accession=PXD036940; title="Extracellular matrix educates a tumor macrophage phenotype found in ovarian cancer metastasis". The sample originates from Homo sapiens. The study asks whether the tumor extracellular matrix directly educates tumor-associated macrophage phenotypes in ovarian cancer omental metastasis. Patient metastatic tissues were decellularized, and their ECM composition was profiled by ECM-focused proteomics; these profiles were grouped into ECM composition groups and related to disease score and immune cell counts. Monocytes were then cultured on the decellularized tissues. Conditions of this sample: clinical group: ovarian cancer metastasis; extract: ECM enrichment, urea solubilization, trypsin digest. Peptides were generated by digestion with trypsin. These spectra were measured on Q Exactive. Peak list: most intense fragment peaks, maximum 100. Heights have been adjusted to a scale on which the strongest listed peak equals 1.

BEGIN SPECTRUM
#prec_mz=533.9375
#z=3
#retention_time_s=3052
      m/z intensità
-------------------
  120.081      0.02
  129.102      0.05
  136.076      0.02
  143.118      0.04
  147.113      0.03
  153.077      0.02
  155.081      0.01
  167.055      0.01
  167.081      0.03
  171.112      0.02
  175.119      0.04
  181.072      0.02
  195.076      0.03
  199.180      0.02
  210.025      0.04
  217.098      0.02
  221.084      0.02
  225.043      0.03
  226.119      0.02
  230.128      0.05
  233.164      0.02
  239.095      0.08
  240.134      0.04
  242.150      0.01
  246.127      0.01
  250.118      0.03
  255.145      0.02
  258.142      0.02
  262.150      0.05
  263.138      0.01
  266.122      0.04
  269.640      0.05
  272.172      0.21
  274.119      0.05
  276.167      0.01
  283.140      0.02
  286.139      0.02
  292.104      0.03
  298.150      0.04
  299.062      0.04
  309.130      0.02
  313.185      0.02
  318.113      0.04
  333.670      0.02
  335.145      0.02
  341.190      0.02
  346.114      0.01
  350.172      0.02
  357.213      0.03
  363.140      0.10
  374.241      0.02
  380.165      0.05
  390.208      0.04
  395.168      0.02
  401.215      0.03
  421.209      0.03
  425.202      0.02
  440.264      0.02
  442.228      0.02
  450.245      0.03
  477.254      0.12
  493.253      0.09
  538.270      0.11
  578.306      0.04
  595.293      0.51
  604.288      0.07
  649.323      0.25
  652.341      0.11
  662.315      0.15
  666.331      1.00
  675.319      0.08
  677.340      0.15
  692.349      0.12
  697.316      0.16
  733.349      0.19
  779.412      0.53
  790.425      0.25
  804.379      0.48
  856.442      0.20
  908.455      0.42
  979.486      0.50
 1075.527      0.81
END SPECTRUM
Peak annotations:
666.331	y6+
779.412	y7+
595.293	y5+
979.486	y9+
908.455	y8+
272.172	y2+
692.349	b6+
538.270	y4+
363.140	b3-NH3+
493.253	b4+
675.319	b6-NH3+
604.288	b5-NH3+
269.640	y4++
380.165	b3+
390.208	y7++
175.119	y1+
298.150	y5++
292.104	b2-NH3+
401.215	y3+
255.145	y2-NH3+
442.228	internal-LQAE
395.168	internal-AGHE
333.670	y6++
309.130	b2+
181.072	b1+
153.077	a1+
313.185	internal-QAL
242.150	internal-LQ
Best candidate: (+43.01)-HQALQAEIAGHEPR
How sure: highly likely, 90%
Mods: carbamylation on the N-terminus
Formula: C67H106N24O22
Theoretical neutral mass: 1598.7914 Da
Mass error: -0.4 ppm
Intensity explained: 51%
Species: Homo sapiens
Measured neutral mass: 1598.791 Da